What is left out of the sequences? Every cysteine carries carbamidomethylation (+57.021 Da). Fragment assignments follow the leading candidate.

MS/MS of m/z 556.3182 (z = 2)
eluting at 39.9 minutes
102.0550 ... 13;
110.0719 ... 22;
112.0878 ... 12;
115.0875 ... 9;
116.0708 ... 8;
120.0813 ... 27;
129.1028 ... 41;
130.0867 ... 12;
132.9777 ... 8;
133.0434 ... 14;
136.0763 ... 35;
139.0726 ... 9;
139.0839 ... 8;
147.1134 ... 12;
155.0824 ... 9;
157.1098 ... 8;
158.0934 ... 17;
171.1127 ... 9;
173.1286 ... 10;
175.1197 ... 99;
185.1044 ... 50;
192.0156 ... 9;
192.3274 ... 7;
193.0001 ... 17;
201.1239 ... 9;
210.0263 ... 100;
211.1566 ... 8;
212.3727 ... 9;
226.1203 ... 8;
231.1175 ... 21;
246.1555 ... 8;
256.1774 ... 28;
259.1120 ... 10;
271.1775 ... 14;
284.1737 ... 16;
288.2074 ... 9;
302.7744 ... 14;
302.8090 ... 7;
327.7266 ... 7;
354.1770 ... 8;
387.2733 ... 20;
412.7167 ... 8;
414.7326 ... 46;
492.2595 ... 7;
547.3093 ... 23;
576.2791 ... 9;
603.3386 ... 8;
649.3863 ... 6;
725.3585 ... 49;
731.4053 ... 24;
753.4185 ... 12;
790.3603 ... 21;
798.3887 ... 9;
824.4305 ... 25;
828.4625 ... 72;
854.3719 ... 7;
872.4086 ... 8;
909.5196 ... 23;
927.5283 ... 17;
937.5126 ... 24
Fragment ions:
175.1197  y1 +R
288.2074  y2 +I
387.2733  y3 +V
603.3386  y5 +SE
731.4053  y7 +GA
828.4625  y8 +P
414.7326  y8^2
927.5283  y9 +V
185.1044  b1 +(fo)-R
284.1737  b2 +V
725.3585  b7
824.4305  b8 +V
412.7167  b8^2
937.5126  b9 +I
158.0934  y1-NH3
271.1775  y2-NH3
909.5196  y9-H2O
492.2595  b5-NH3
354.1770  b7-H2O^2
157.1098  a1
256.1774  a2
547.3093  prec-H2O^2
155.0824  internal-PG
226.1203  internal-PGA
102.0550  immonium E
112.0878  immonium R-NH3
ID: (fo)-RVPGASEVIR
Certainty: 85%
Alternative assignments: other, 15%
PTMs: formylation on the N-terminus | Theoretical neutral mass: 1110.6146 Da | Error: +6.6 ppm | Share of listed intensity explained: 55% | Bond coverage: 7 of 9 | Observed mass: 1110.622 Da | Order taken from the database: G4-A5, S6-E7

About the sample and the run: The study's record names Mus musculus and Rattus norvegicus. Proteolysis was carried out with trypsin. Peptides were fragmented with HCD.